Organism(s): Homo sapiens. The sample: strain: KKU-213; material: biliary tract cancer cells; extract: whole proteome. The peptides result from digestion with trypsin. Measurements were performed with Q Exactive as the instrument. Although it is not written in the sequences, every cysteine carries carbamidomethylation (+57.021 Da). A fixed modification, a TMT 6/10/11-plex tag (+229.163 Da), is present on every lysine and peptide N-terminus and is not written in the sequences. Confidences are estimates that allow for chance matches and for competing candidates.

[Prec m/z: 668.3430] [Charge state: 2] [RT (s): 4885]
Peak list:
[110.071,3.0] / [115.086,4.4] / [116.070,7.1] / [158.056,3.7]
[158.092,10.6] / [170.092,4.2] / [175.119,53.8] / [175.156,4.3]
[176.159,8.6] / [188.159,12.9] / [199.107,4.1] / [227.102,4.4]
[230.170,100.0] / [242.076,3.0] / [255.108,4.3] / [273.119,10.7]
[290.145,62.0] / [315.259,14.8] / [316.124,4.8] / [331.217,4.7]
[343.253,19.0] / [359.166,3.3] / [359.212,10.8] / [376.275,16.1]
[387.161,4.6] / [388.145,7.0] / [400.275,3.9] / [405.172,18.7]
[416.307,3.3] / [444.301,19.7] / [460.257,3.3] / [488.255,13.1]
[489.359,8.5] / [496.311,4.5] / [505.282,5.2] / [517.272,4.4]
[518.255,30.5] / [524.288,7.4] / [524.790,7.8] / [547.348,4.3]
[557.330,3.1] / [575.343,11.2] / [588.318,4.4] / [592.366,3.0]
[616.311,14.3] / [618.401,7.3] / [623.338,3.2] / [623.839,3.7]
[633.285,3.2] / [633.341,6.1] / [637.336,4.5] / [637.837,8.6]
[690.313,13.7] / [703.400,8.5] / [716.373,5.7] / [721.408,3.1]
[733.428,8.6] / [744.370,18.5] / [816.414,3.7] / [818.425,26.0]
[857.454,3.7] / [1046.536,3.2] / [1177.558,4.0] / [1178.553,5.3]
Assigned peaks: 175.119 -> y1 +R, 290.145 -> y2 +D, 405.172 -> y3 +N(deam), 518.255 -> y4 +L, 633.285 -> y5 +N(deam), 343.253 -> b1 +L, 444.301 -> b2 +T, 575.343 -> b3 +M, 703.400 -> b4 +Q, 818.425 -> b5 +N(deam), 1046.536 -> b7 +LN(deam), 158.092 -> y1-NH3, 273.119 -> y2-NH3, 387.161 -> y3-H2O, 388.145 -> y3-NH3, 557.330 -> b3-H2O, 315.259 -> a1, 416.307 -> a2, 547.348 -> a3, 230.170 -> tag ion
Interpretation: LTMQN(deam)LN(deam)DR
Probability: 0.85
Could also be: ITMQN(deam)LN(deam)DR, 0.10
These differ only by I and L, which have the same mass.
Explained intensity: 59%
Neutral mass: 1334.671 Da
Order not shown by the fragments: none